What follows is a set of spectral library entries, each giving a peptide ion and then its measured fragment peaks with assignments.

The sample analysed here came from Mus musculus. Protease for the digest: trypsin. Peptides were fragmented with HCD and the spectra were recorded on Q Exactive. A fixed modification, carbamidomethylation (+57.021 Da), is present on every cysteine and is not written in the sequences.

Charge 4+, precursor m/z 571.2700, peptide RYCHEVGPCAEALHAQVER
#1 (102.055, 17) imm E
#2 (110.072, 53) imm H
#3 (115.087, 4)
#4 (127.087, 12) internal GP-CO
#5 (129.103, 10)
#6 (133.043, 10) imm C(cam)
#7 (136.076, 6) imm Y
#8 (147.112, 6)
#9 (155.081, 6) internal GP
#10 (175.119, 21) y1
#11 (183.113, 5)
#12 (197.128, 4)
#13 (201.123, 5)
#14 (230.096, 5) internal PC-CO
#15 (233.165, 4)
#16 (244.166, 6)
#17 (258.091, 8) internal PC
#18 (291.063, 6)
#19 (295.137, 57)
#20 (304.161, 5) y2
#21 (309.134, 41) b4++
#22 (315.111, 11) internal GPC
#23 (359.658, 32)
#24 (370.196, 23) y6++
#25 (373.655, 100) b5++
#26 (400.182, 5)
#27 (403.231, 7) y3
#28 (409.192, 18)
#29 (423.189, 19) b6++
#30 (451.700, 19) b7++
#31 (458.170, 4) internal PCAE
#32 (460.894, 20) y12+++
#33 (462.254, 5) y8++
#34 (479.903, 6) y13+++
#35 (480.202, 8) b3
#36 (526.778, 4) y9++
#37 (528.290, 4)
#38 (531.288, 17) y4
#39 (562.299, 12) y10++
#40 (566.764, 4) prec-H2O++++
#41 (567.014, 4) prec-NH3++++
#42 (567.269, 5) prec-NH3++++ isotope
#43 (580.243, 6) b9++
#44 (588.319, 4)
#45 (589.259, 5)
#46 (602.326, 45) y5
#47 (615.760, 6) b10++
#48 (617.261, 32) b4
#49 (622.285, 4)
#50 (642.309, 14) y11++
#51 (680.281, 15) b11++
#52 (690.839, 18) y12++
#53 (715.799, 13) b12++
#54 (719.348, 30) y13++
#55 (739.384, 32) y6
#56 (746.303, 20) b5
#57 (768.883, 6) y14++
#58 (817.372, 4) a6
#59 (845.372, 11) b6
#60 (852.467, 11) y7
#61 (902.387, 11) b7
#62 (923.505, 14) y8
#63 (1052.550, 10) y9
#64 (1123.587, 10) y10
Match probability: 0.99